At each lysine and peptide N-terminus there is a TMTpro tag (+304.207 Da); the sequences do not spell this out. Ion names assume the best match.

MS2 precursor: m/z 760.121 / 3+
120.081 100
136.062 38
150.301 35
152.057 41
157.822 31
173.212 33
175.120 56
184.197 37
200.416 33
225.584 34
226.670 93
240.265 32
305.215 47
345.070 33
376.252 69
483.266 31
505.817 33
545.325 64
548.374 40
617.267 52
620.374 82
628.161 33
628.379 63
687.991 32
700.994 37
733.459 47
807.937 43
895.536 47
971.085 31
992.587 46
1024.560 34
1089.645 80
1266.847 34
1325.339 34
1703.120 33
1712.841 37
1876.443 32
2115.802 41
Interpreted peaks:
F immonium 120.081
y1 175.120
intact tag 305.215
b1 376.252
y11^2 545.325
b3 620.374
y6 628.379
b4 733.459
y9 895.536
y10 992.587
y11 1089.645
Hits: {"APFLLTLEPPGPLPLVSGR": "probable"}
Mods: only the fixed ones
Backbone bonds with an ion: 8 of 18
Taxon: Homo sapiens
Residues whose order the peaks leave open: P2-F3, L5-E8, G11-L13, P14-G18

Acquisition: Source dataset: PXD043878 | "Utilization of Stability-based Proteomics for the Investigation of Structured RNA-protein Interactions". Taxonomy: Homo sapiens. Sample conditions: strain: LNCaP; material: nuclear lysate. The proteins underwent trypsin digestion. Fragmentation by HCD; spectra measured on Orbitrap Exploris 480.